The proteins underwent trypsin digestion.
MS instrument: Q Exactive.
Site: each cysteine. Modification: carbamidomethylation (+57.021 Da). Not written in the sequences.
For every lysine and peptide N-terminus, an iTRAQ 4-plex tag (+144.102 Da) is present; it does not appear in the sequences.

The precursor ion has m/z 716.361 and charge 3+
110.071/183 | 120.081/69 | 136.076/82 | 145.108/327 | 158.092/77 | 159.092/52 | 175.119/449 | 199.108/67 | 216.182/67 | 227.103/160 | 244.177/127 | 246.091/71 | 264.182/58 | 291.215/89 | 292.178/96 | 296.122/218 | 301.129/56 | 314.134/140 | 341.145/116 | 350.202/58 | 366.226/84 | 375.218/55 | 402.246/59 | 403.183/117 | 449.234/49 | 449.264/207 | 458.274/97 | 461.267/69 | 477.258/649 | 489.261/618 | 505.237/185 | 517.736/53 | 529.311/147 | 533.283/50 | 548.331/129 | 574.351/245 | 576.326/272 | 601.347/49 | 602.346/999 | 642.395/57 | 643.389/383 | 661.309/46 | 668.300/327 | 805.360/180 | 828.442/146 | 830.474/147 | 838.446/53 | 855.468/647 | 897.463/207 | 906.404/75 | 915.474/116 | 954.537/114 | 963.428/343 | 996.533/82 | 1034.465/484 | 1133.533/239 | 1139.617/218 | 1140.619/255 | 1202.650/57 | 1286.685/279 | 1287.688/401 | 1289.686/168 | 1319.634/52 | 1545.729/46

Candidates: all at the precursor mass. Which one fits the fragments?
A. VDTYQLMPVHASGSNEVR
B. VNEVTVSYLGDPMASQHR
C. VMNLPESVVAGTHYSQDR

C

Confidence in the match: near certain, 99%
Assignments:
602.346	b4
489.261	b3
1034.465	y9
175.119	y1
963.428	y8
145.108	intact tag
668.300	y5
574.351	a4
1133.533	y10
296.122	internal-PES-H2O
897.463	b7-H2O
505.237	y4
110.071	Imm-H
805.360	y6
227.103	internal-PE
828.442	b6
314.134	internal-PES
244.177	b1
403.183	y6++
915.474	b7
996.533	b8-H2O
136.076	Imm-Y
158.092	y1-NH3
906.404	y7
246.091	internal-MN
461.267	a3
199.108	internal-PE-CO
216.182	a1
301.129	internal-HY
375.218	b2
517.736	y9++
1319.634	y12
1545.729	y14